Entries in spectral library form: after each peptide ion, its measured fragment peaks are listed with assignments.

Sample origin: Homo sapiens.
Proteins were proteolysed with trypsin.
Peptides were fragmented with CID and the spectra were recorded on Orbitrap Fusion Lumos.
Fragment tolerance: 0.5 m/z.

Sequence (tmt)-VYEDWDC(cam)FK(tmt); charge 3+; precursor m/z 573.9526
276.0 6
299.8 5
302.0 7
333.4 9
342.3 57 y3++
368.9 5 b4++
376.2 100 y1+
377.3 17 y1+ 13C
399.8 20 y4++
417.1 6
453.1 16
460.6 6
461.9 20 b5++
483.9 5
489.4 4
492.5 10
493.3 5
495.8 5
503.2 11
510.0 16
512.2 5
519.3 27 b6++
520.0 9
523.4 85 y2+
524.4 18 y2+ 13C
527.9 15
529.0 4
538.2 8
539.2 8
546.3 8
549.7 4
552.8 11
553.9 7
556.3 16
557.4 7
560.3 8
562.3 16
565.6 18
566.6 4
568.0 10 parent-H2O+++
590.4 9 b7-H2O++
599.5 46 b7++
600.2 5
604.5 5
618.5 18
619.4 5
621.4 8 b3+
627.5 75
628.3 10
650.0 6
659.0 5
663.9 9 b8-H2O++
673.0 28 b8++
674.0 4
683.4 24 y3+
684.4 8 y3+ 13C
736.4 25 b4+
737.3 14 b4+ 13C
798.4 5 y4+
922.4 24 b5+
923.4 13 b5+ 13C
1037.5 27 b6+
1038.5 21 b6+ 13C
1106.6 9
Certainty: 99%